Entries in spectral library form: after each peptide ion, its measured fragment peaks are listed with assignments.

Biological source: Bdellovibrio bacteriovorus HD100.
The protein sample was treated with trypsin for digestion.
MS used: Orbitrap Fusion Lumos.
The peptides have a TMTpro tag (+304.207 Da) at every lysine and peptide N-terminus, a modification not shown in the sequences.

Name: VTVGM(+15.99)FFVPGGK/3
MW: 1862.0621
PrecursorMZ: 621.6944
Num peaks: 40
120.081 442 imm. F
226.824 181
230.170 79
305.214 102 cleaved tag
323.225 174
331.213 192
331.711 402 y4++
404.282 100 b1
404.731 265
432.268 67
451.320 254 y1
491.294 79
505.331 158 b2
508.341 202 y2
564.349 428
565.362 437 y3
604.397 150 b3
650.372 77
650.873 314
661.419 518 b4
662.415 999 y4
718.420 275
732.404 134
744.457 102 y5-NH3
771.433 100
808.454 635 b5
851.977 544
853.979 86
854.984 230
865.456 104
891.525 80 y6-NH3
955.522 256 b6
1038.591 69 y7-NH3
1102.593 77 b7
1380.726 97
1541.809 312
1543.799 96
1553.843 139
1555.841 78
1569.797 75
Confidence: 99%

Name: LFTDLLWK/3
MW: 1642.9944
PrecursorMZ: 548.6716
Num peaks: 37
159.091 184 imm. W
200.713 27
226.812 219
226.828 388
230.169 85
233.180 29
241.567 32
271.835 30
305.213 123 cleaved tag
310.689 199 y2-NH3++
324.705 90
335.508 27
382.217 35
388.287 113
390.303 33 a1
418.297 256 b1
451.319 720 y1
461.302 36
565.365 157 b2
603.976 27
633.422 29
636.393 36
637.397 514 y2
648.402 57 b3-H2O
663.345 26
666.418 60 b3
739.509 29
745.387 43
750.483 65 y3
780.441 37
781.439 999 b4
781.530 49
798.005 30
866.530 90 a5
894.525 257 b5
1007.603 43 b6
1497.241 31
Confidence: 99%

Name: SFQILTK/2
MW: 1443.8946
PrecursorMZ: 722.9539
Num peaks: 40
226.824 229
230.170 235
232.176 48
233.179 58
276.133 52 internal FQ
305.214 222 cleaved tag
364.251 55 a1
388.287 68
392.246 425 b1
451.319 484 y1
511.319 115 a2
521.303 48 b2-H2O
539.314 256 b2
552.366 634 y2
556.339 50
639.378 162 a3
665.450 651 y3
667.372 999 b3
713.949 91 parent-H2O++
752.460 223 a4
778.534 353 y4
780.456 906 b4
865.541 57 a5
889.570 85 y5-NH3
893.539 653 b5
906.593 144 y5
950.567 58
976.589 53
994.586 272 b6
1012.601 55
1053.661 200 y6
1140.692 151
1215.734 159
1271.759 91
1283.765 558
1285.764 517
1286.772 525
1287.776 568
1288.779 608
1289.778 652
Confidence: 99%

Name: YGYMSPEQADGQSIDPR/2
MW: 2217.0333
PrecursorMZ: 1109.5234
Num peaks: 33
175.119 70 y1
213.948 26
226.816 287
226.832 129
229.201 25
244.443 24
255.144 35 y2-NH3
272.171 999 y2
305.214 31 cleaved tag
322.474 25
345.571 23
440.282 51 a1
448.226 28
468.279 91 b1
476.987 35
525.299 53 b2
543.167 25
621.427 24
660.367 63 a3
688.364 69 b3
695.632 24
745.269 40
772.394 114 y7
819.399 88 b4
819.490 32
857.563 27
906.436 82 b5
1049.326 30
1312.613 38 y12
1399.649 43 y13
1446.650 59 b10
1787.748 32
1946.879 87 b15
Confidence: 99%

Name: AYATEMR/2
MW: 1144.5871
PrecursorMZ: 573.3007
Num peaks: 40
175.119 392 y1
226.811 80
226.827 235
230.170 57
289.132 166 y2-NH3
305.214 38 cleaved tag
306.159 830 y2
348.256 39 a1
375.250 41
376.251 171 b1
411.719 39
511.318 41 a2
519.221 38 y4-NH3
536.249 35 y4
538.315 36
539.314 193 b2
540.802 44
541.302 163
551.285 41
607.287 78 y5
609.350 50
610.351 208 b3
693.388 105 b4-H2O
710.400 51
711.398 158 b4
770.349 115 y6
812.447 58 a5
822.428 81 b5-H2O
839.437 90
840.440 316 b5
841.387 64
898.407 46
967.433 163
984.456 999
986.457 995
990.472 542
1012.455 52
1015.458 139
1018.461 34
1019.474 43
Confidence: 99%

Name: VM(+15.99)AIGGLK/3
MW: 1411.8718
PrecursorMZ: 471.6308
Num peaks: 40
226.810 57
226.825 459
230.169 82
265.686 39
276.163 367
305.214 184 cleaved tag
322.227 67
323.225 64
348.258 70
354.228 65
369.035 46
369.263 51
376.252 420
376.286 45 a1
404.282 469 b1
411.045 48
418.298 66
451.320 999 y1
487.320 131 b2-CH4SO
489.336 241
497.255 116
522.354 148
530.363 41
551.318 511 b2
558.356 91 b3-CH4SO
564.403 95 y2
582.369 60
594.360 169 a3
610.344 50
621.425 121 y3
622.355 646 b3
622.420 44
678.446 468 y4
691.396 70
735.441 42 b4
783.423 35
784.430 82
785.424 122
792.460 37 b5
849.481 79 b6
Confidence: 99%